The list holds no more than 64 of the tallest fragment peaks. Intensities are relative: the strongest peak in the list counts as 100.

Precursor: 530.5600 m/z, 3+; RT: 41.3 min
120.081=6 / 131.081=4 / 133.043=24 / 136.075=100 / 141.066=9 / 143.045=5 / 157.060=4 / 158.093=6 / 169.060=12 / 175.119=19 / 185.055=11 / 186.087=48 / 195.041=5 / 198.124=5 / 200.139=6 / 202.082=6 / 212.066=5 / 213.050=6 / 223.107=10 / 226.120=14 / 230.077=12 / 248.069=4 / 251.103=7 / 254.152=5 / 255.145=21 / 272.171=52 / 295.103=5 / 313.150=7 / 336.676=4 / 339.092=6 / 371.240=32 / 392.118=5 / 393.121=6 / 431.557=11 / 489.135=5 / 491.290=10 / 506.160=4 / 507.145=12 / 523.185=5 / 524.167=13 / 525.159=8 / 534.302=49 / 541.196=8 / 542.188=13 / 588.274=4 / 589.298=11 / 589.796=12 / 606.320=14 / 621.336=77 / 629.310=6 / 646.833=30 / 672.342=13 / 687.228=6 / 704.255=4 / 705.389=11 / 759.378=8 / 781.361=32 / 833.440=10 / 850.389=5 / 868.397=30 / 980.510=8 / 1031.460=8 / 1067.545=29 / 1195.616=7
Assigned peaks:
136.08 immonium Y
621.34 y5
272.17 y2
534.30 y4
781.36 y6
371.24 y3
868.40 y7
133.04 immonium C(cam)
255.15 y2-NH3
175.12 y1
542.19 b6-NH3
230.08 b2
223.11 int. YS-CO
541.20 b6-H2O
1031.46 y8
251.10 int. YS
158.09 y1-NH3
213.05 b2-NH3
202.08 a2
212.07 b2-H2O
850.39 y7-H2O
248.07 int. SC(+57.02)
Possible sequences:
* DNGNGTYSC(+57.02)SYVPR [very high, 99%]
Modified residues: carbamidomethylation on C9; Calculated monoisotopic mass: 1588.6576 Da; Precursor error: +0.3 ppm; Bonds covered: 9 of 13; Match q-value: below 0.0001; Source protein: Filamin-A (FLNA, P21333); Order not fixed by the main ion series: D1-N2, G3-T6

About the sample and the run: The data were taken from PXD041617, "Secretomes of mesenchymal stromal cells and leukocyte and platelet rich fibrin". Material from Homo sapiens was analysed. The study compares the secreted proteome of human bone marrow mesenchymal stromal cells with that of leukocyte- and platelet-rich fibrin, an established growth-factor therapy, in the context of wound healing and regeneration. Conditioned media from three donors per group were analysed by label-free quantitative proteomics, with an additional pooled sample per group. Sample conditions: material: L-PRF conditioned medium; extract: conditioned medium, 3 kDa ultrafiltration. Proteolytic enzyme: trypsin. Fragment spectra were generated by HCD and measured on LTQ Orbitrap Elite.